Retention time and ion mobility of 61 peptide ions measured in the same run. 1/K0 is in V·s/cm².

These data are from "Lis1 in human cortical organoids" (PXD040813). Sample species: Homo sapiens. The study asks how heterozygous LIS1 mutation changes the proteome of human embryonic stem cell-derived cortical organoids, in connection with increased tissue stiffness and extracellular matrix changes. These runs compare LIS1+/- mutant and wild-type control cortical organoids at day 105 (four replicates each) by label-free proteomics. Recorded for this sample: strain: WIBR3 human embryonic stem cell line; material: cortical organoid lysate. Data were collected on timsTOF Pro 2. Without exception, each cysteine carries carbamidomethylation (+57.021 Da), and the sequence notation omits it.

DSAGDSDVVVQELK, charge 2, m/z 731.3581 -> 1/K0 0.954, RT 43.6 min
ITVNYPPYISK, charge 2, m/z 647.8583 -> 1/K0 0.906, RT 47.9 min
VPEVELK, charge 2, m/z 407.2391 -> 1/K0 0.737, RT 25.7 min
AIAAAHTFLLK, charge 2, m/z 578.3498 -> 1/K0 0.899, RT 38.0 min
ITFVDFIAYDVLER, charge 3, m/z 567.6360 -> 1/K0 0.834, RT 101.1 min
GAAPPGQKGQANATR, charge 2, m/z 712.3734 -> 1/K0 0.923, RT 3.9 min
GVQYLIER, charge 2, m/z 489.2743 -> 1/K0 0.788, RT 33.8 min
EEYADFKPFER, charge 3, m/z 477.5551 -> 1/K0 0.781, RT 41.3 min
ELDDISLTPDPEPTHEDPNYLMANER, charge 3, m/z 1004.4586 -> 1/K0 0.973, RT 61.3 min
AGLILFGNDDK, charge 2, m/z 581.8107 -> 1/K0 0.871, RT 54.0 min
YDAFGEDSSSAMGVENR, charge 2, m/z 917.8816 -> 1/K0 1.043, RT 41.8 min
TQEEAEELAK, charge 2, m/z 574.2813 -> 1/K0 0.886, RT 13.2 min
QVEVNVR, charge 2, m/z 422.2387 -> 1/K0 0.768, RT 13.0 min
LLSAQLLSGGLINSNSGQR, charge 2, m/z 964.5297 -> 1/K0 1.106, RT 64.4 min
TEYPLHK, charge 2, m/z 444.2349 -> 1/K0 0.745, RT 8.3 min
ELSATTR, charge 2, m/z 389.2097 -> 1/K0 0.721, RT 5.9 min
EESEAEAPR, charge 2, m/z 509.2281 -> 1/K0 0.808, RT 4.2 min
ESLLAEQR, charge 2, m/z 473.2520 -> 1/K0 0.798, RT 18.7 min
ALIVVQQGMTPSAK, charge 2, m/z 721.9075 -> 1/K0 0.975, RT 43.4 min
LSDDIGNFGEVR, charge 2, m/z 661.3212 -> 1/K0 0.909, RT 46.2 min
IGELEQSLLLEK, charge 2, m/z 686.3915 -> 1/K0 0.935, RT 57.4 min
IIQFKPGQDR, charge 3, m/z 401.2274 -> 1/K0 0.721, RT 19.9 min
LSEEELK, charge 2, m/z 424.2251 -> 1/K0 0.773, RT 14.8 min
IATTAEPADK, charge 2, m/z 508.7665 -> 1/K0 0.787, RT 8.8 min
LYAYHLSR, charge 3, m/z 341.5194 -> 1/K0 0.696, RT 21.4 min
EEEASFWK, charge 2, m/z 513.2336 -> 1/K0 0.794, RT 32.9 min
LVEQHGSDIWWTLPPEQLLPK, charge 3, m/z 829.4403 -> 1/K0 0.888, RT 83.7 min
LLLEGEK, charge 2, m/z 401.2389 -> 1/K0 0.720, RT 23.1 min
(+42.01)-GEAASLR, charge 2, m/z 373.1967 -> 1/K0 0.708, RT 5.0 min
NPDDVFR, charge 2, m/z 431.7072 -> 1/K0 0.754, RT 21.2 min
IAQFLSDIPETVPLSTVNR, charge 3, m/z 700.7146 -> 1/K0 0.919, RT 75.1 min
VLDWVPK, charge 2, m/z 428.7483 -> 1/K0 0.741, RT 45.1 min
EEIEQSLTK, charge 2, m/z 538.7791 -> 1/K0 0.843, RT 21.1 min
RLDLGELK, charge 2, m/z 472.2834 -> 1/K0 0.827, RT 29.9 min
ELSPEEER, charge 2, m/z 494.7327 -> 1/K0 0.795, RT 10.6 min
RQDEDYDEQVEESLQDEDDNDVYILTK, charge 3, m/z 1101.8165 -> 1/K0 1.010, RT 64.3 min
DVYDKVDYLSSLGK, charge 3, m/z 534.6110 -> 1/K0 0.779, RT 54.6 min
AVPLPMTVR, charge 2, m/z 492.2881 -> 1/K0 0.794, RT 43.4 min
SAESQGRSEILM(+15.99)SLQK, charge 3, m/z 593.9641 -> 1/K0 0.831, RT 35.2 min
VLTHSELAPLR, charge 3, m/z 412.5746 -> 1/K0 0.725, RT 28.5 min
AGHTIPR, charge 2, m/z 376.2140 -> 1/K0 0.773, RT 3.8 min
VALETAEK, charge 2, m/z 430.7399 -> 1/K0 0.754, RT 11.9 min
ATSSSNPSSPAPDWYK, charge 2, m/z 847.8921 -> 1/K0 1.006, RT 33.2 min
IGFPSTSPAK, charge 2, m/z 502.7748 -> 1/K0 0.790, RT 29.3 min
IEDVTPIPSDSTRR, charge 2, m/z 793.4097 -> 1/K0 0.981, RT 29.4 min
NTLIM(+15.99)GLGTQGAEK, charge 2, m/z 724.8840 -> 1/K0 0.968, RT 59.7 min
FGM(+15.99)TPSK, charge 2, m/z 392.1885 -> 1/K0 0.698, RT 6.6 min
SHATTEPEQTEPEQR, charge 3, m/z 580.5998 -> 1/K0 0.765, RT 7.5 min
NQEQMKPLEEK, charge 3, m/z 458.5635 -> 1/K0 0.766, RT 10.7 min
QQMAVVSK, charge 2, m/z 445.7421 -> 1/K0 0.756, RT 9.9 min
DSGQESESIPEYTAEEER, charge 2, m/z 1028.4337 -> 1/K0 1.097, RT 37.7 min
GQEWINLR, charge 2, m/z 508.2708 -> 1/K0 0.829, RT 41.7 min
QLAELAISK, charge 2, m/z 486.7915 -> 1/K0 0.789, RT 34.6 min
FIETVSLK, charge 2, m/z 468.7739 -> 1/K0 0.782, RT 39.8 min
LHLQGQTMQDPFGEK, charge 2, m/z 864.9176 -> 1/K0 1.038, RT 43.1 min
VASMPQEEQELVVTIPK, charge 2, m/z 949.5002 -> 1/K0 1.120, RT 59.2 min
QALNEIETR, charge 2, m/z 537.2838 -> 1/K0 0.836, RT 20.3 min
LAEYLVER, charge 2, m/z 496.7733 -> 1/K0 0.811, RT 34.1 min
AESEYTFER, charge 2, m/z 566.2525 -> 1/K0 0.835, RT 21.6 min
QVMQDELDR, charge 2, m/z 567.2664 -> 1/K0 0.860, RT 22.4 min
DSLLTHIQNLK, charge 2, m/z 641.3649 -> 1/K0 0.929, RT 50.4 min